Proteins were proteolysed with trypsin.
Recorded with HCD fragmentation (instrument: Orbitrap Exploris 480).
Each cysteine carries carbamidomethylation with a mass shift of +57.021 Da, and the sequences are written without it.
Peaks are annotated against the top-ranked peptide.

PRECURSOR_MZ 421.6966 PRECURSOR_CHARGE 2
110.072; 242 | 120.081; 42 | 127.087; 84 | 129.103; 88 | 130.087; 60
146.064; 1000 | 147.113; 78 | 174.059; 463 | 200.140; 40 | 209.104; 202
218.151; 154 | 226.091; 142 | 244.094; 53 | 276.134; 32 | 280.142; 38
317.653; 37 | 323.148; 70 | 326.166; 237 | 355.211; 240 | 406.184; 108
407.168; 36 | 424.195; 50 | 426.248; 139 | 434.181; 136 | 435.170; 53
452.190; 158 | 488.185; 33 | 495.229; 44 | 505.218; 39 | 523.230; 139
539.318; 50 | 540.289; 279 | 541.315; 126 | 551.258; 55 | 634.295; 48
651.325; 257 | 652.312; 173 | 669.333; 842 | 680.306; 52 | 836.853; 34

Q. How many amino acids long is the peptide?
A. 7 residues.

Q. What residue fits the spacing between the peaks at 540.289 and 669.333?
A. That is a gap of 129.044, so it matches glutamate (E) (residue mass 129.043).

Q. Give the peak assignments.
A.
* 147.113 = y1 +K
* 218.151 = y2 +A
* 355.211 = y3 +H
* 426.248 = y4 +A
* 540.289 = y5 +N
* 669.333 = y6 +E
* 174.059 = b1 +[Acetyl]-M
* 488.185 = b4 +ENA
* 129.103 = y1-H2O
* 130.087 = y1-NH3
* 200.140 = y2-H2O
* 651.325 = y6-H2O
* 652.312 = y6-NH3
* 326.166 = y6-H2O 2+
* 146.064 = a1
* 209.104 = internal AH
* 244.094 = internal EN
* 280.142 = internal AHA
* 323.148 = internal NAH
* 452.190 = internal ENAH
* 110.072 = immonium H

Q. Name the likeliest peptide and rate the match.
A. [Acetyl]-MENAHAK 99%

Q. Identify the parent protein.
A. Calcium-transporting ATPase (ATP2A1, H9GAI7, Anolis carolinensis), residues 1 to 7 (not unique: other genes encoding it, 1).